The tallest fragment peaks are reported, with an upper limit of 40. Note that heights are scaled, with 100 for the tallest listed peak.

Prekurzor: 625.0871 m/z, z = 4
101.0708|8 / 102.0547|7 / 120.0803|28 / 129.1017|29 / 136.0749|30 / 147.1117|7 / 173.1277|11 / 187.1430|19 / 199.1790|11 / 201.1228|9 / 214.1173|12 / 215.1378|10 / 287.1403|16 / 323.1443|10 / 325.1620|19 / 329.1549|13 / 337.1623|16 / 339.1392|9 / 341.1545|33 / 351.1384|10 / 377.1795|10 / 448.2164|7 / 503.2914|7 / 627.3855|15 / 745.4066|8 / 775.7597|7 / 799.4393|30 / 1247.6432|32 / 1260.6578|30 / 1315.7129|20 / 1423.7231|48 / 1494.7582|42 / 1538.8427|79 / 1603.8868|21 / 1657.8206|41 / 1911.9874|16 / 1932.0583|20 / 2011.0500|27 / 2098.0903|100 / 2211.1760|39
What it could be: {"[Acetyl]-MLLSVTSRPGISTFGYNKNNKK": "very likely"}
Modifications: acetylation on the N-terminus | Chemical formula: C110H181N31O33S | Error: +1.4 ppm | Intensity explained: 33% | Observed mass: 2496.319 Da | Residues the ladder does not order: M1-L2, T6-K18, N19-K21
Fragment annotation: immonium F = 120.0803; y1-18 = 129.1017; immonium Y = 136.0749; y1 = 147.1117; b2 = 287.1403; y4 = 503.2914; y17 = 1911.9874; y18 = 2011.0500; y19 = 2098.0903; y20 = 2211.1760

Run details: The study covers Homo sapiens and Mus musculus. Sample conditions: method: HCD, Orbitrap MS/MS peak list (MaxQuant). The sample was digested using trypsin. The software merged each recognised isotope cluster into one peak at charge 1.